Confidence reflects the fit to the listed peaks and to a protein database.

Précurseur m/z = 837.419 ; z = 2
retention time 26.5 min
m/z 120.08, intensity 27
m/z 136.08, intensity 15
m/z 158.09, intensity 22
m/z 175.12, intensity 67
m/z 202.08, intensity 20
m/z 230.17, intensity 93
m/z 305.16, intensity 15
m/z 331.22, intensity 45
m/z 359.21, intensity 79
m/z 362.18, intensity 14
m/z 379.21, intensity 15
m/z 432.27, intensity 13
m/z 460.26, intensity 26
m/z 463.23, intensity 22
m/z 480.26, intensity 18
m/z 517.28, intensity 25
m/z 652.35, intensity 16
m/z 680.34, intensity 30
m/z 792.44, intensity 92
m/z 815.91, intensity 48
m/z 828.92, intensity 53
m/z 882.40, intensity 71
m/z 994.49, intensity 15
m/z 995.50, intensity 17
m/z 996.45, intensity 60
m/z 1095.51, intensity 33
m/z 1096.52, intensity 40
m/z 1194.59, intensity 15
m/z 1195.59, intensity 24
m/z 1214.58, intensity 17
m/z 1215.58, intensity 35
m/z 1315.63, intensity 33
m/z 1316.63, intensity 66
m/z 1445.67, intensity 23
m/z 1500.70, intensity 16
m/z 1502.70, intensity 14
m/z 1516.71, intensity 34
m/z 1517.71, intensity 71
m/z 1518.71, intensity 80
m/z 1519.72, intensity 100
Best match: [+229.1629]-ETGYSDNIVSGFR (confidence 0.98)
Modified residues: a TMT 6/10/11-plex tag on the N-terminus
Theoretical neutral mass: 1672.8260 Da
Intensity explained: 53%
Bond coverage: 8 of 12
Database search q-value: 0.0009
Protein: SusC/RagA family TonB-linked outer membrane protein (AOB46_06790, A0A0N0IX52)
Neutral mass: 1672.823 Da
Cleavage: one end was not made by the enzyme
Order not fixed by the main ion series: S5-D6, I8-S10, G11-F12
Fragment annotation:
m/z 120.08, intensity 27, assignment imm. F
m/z 136.08, intensity 15, assignment imm. Y
m/z 158.09, intensity 22, assignment y1-NH3
m/z 175.12, intensity 67, assignment y1
m/z 202.08, intensity 20, assignment n/a
m/z 230.17, intensity 93, assignment whole tag
m/z 305.16, intensity 15, assignment y2-NH3
m/z 331.22, intensity 45, assignment a1
m/z 359.21, intensity 79, assignment b1
m/z 362.18, intensity 14, assignment y3-NH3
m/z 379.21, intensity 15, assignment y3
m/z 432.27, intensity 13, assignment a2
m/z 460.26, intensity 26, assignment b2
m/z 463.23, intensity 22, assignment n/a
m/z 480.26, intensity 18, assignment n/a
m/z 517.28, intensity 25, assignment b3
m/z 652.35, intensity 16, assignment a4
m/z 680.34, intensity 30, assignment b4
m/z 792.44, intensity 92, assignment y7
m/z 815.91, intensity 48, assignment n/a
m/z 828.92, intensity 53, assignment n/a
m/z 882.40, intensity 71, assignment b6
m/z 994.49, intensity 15, assignment y9
m/z 995.50, intensity 17, assignment y9 13C
m/z 996.45, intensity 60, assignment b7
m/z 1095.51, intensity 33, assignment n/a
m/z 1096.52, intensity 40, assignment n/a
m/z 1194.59, intensity 15, assignment n/a
m/z 1195.59, intensity 24, assignment n/a
m/z 1214.58, intensity 17, assignment y11
m/z 1215.58, intensity 35, assignment n/a
m/z 1315.63, intensity 33, assignment y12
m/z 1316.63, intensity 66, assignment n/a
m/z 1445.67, intensity 23, assignment n/a
m/z 1500.70, intensity 16, assignment n/a
m/z 1502.70, intensity 14, assignment n/a
m/z 1516.71, intensity 34, assignment n/a
m/z 1517.71, intensity 71, assignment n/a
m/z 1518.71, intensity 80, assignment n/a
m/z 1519.72, intensity 100, assignment n/a

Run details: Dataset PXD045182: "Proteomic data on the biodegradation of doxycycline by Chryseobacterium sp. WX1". The sample material stems from Chryseobacterium sp. P567. Experimental condition: strain: WX1; material: cells; time: 24 h; medium: doxycycline degradation medium. Digested with trypsin. Acquired on Orbitrap Exploris 480 with HCD.